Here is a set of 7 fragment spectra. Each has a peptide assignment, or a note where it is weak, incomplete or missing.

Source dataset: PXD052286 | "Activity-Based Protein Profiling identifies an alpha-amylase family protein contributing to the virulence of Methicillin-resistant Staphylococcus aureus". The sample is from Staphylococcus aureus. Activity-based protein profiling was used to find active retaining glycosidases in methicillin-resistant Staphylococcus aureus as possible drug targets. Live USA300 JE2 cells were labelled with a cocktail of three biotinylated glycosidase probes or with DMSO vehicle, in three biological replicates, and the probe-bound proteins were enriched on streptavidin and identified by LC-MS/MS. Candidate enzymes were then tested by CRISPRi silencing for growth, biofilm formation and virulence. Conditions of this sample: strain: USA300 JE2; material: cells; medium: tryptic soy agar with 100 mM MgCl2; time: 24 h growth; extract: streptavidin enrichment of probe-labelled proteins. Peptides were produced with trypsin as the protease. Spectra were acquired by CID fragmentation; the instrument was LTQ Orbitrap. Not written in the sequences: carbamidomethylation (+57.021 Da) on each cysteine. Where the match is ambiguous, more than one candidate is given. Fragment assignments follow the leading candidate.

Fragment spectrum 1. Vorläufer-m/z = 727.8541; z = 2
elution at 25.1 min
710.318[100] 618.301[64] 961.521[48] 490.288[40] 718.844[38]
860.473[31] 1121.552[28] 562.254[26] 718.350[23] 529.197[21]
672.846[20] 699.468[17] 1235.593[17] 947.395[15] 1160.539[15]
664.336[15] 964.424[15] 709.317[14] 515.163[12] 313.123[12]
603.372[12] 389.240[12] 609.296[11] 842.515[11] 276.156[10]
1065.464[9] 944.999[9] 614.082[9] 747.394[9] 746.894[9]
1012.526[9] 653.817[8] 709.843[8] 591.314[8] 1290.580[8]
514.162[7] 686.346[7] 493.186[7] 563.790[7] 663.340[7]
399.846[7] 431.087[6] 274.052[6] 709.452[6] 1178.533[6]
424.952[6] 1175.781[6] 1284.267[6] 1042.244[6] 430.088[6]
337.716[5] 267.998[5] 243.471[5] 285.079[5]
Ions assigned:
y2 276.156
y3 389.240
y4 490.288
b4 493.186
y5 603.372
y10-H2O++ 609.296
y10++ 618.301
y11++ 653.817
p-H2O++ 718.350
p-NH3++ 718.844
y7 860.473
b8-NH3 947.395
y8 961.521
b8 964.424
b9 1065.464
y9 1121.552
b10-H2O 1160.539
y10 1235.593
Peptide candidates: {"FANCTQELTIEK isolated at M+1": 0.99}
Formula: C62H100N16O22S | Intensity explained: 49% | Precursor neutral mass: 1453.694 Da (M+1 peak)

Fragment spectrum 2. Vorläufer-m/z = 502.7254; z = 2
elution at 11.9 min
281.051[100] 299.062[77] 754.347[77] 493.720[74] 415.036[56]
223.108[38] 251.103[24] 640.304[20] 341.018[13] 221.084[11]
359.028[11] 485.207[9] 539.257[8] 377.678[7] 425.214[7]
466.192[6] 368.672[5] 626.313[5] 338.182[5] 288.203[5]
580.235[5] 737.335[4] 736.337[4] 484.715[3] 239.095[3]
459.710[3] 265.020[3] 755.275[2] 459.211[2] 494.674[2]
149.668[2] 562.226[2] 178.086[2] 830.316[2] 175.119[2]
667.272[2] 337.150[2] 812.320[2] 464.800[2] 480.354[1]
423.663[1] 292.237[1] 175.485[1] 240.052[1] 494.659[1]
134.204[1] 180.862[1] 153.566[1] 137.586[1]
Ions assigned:
y1 175.119
a2 223.108
b2 251.103
a3 337.150
y2 338.182
y6-H2O++ 368.672
y6++ 377.678
y3 425.214
y7++ 459.211
b4 466.192
p-H2O++ 493.720
y4 539.257
b5-H2O 562.226
b5 580.235
y5 640.304
b6 667.272
y6-H2O 736.337
y6 754.347
b7-H2O 812.320
Peptide candidates: {"SYNTNSYR": 0.99}
Formula: C42H61N13O16 | Intensity explained: 47% | Precursor neutral mass: 1003.436 Da

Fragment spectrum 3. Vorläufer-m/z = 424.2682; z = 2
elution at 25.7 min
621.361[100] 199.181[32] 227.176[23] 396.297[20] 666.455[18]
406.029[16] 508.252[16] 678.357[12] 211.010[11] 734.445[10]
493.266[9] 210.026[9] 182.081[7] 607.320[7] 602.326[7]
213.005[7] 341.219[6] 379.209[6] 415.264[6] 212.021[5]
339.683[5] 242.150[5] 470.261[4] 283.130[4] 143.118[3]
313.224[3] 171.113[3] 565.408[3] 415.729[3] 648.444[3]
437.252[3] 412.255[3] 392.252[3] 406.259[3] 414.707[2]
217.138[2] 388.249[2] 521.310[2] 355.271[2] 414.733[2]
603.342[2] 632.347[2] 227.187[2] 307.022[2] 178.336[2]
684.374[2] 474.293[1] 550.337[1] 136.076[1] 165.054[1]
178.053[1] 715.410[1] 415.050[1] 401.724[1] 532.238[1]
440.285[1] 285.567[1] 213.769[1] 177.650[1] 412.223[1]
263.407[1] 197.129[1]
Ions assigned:
Y immonium 136.076
y1 182.081
a2 199.181
b2 227.176
y2 283.130
b3 355.271
p-H2O++ 415.264
KPLT internal 440.285
y4 493.266
b5 565.408
y5 621.361
b6-H2O 648.444
b6 666.455
y6 734.445
Peptide candidates: {"IIKPLTY": 0.95}
Formula: C42H70N8O10 | Intensity explained: 53% | Precursor neutral mass: 846.522 Da

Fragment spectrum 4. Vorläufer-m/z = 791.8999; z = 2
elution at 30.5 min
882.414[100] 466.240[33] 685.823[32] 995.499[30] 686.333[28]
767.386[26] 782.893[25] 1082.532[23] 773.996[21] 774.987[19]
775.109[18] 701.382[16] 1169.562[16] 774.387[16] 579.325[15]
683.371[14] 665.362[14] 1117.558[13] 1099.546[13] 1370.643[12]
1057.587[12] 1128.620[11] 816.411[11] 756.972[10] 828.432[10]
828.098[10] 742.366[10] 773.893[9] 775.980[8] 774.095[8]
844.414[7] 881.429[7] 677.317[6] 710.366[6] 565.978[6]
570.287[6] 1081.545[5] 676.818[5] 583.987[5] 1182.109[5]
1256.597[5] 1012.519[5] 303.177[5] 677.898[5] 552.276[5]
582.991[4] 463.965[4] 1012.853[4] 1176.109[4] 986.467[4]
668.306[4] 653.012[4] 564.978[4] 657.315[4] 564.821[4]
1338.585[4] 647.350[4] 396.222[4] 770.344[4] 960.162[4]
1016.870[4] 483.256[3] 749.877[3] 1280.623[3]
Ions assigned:
y2 303.177
b5-H2O 396.222
y3 466.240
b6-H2O 483.256
b7-H2O 570.287
y4 579.325
y12++ 657.315
y13-H2O++ 676.818
y13-H2O++ 13C 677.317
b8-H2O 683.371
y13++ 685.823
b8 701.382
y5 710.366
y14++ 742.366
y6 767.386
p-H2O++ 782.893
b9 816.411
y7 882.414
b11-H2O 986.467
y8 995.499
y9 1082.532
b12-H2O 1099.546
b12 1117.558
y10 1169.562
y11 1256.597
b13 1280.623
y13 1370.643
Peptide candidates: {"VLGGSSSIN[Deamidated]GMIYQR": 0.99}
Formula: C67H111N19O23S | Intensity explained: 59% | Precursor neutral mass: 1581.785 Da

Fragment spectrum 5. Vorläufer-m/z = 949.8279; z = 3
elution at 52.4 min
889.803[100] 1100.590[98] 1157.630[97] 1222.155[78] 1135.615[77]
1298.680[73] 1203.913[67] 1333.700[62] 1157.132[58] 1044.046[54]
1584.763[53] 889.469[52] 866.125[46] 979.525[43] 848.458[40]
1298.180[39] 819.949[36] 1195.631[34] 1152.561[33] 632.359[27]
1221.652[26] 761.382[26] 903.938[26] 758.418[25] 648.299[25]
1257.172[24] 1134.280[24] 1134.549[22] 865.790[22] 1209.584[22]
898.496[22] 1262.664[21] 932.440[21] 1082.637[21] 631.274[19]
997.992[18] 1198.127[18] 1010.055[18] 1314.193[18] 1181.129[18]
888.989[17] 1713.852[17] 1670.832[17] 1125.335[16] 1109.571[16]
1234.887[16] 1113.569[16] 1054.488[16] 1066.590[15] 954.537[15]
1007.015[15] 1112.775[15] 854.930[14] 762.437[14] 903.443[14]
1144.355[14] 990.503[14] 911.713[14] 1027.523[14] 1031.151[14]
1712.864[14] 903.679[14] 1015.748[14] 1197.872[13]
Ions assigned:
b6-NH3 631.274
y11++ 632.359
b6 648.299
b7 761.382
y13++ 762.437
y14++ 819.949
y15++ 848.458
y16-H2O++ 888.989
y17++ 979.525
y18++ 1044.046
y19++ 1100.590
b10-H2O 1134.549
y10 1135.615
b10 1152.561
y20++ 1157.132
y20++ 13C 1157.630
b21++ 1181.129
b11 1209.584
y21++ 1221.652
y22++ 1257.172
b22++ 1262.664
b23++ 1298.180
b23++ 13C 1298.680
y23++ 1314.193
b24++ 1333.700
b14 1584.763
b15 1712.864
Peptide candidates: {"GYNAEIIEYVGDFIKPINKPVYAAY": 0.99}
Formula: C136H199N29O38 | Intensity explained: 54% | Precursor neutral mass: 2846.462 Da

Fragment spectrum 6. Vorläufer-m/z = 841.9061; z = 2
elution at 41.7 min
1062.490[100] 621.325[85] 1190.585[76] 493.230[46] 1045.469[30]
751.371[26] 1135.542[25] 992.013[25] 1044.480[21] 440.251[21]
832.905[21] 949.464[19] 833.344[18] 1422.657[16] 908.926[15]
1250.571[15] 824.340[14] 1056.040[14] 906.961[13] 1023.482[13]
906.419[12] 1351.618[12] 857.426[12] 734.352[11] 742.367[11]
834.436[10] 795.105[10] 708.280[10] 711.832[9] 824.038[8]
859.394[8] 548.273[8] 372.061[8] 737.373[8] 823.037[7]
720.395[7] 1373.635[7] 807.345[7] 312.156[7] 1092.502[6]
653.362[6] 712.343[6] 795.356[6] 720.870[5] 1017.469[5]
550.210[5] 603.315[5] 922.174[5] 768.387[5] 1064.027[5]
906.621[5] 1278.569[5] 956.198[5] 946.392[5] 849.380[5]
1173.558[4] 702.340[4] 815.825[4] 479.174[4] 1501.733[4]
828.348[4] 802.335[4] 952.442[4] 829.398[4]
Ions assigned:
PDV internal 312.156
VKPD internal 440.251
y4 493.230
b5 548.273
y5-H2O 603.315
y5 621.325
y12++ 711.832
y6 720.395
b6 734.352
b13-H2O++ 742.367
b13++ 751.371
p-H2O++ 832.905
y7 834.436
b7 849.380
b8-NH3 946.392
y8 949.464
b9-H2O 1044.480
b9-NH3 1045.469
b9 1062.490
y9 1135.542
b10-NH3 1173.558
b10 1190.585
y10 1250.571
y11 1351.618
y12 1422.657
b13 1501.733
Peptide candidates: {"LFATDWDNVKPDVY": 0.99}
Formula: C79H111N17O24 | Intensity explained: 66% | Precursor neutral mass: 1681.798 Da

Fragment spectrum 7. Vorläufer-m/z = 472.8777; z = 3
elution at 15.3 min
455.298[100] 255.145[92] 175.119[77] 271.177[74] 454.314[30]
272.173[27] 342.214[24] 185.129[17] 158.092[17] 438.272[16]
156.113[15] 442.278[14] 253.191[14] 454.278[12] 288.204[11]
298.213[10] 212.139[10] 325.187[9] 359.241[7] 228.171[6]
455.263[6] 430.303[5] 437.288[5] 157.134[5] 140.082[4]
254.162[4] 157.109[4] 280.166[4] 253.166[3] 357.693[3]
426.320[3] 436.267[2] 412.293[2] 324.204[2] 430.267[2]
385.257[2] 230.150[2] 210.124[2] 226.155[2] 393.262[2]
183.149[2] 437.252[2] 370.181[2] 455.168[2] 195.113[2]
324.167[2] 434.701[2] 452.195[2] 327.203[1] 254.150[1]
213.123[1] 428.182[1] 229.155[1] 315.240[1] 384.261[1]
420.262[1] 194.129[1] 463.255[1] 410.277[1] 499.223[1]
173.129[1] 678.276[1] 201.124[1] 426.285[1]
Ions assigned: none made
Peptide candidates: no confident match
Precursor neutral mass: 1415.611 Da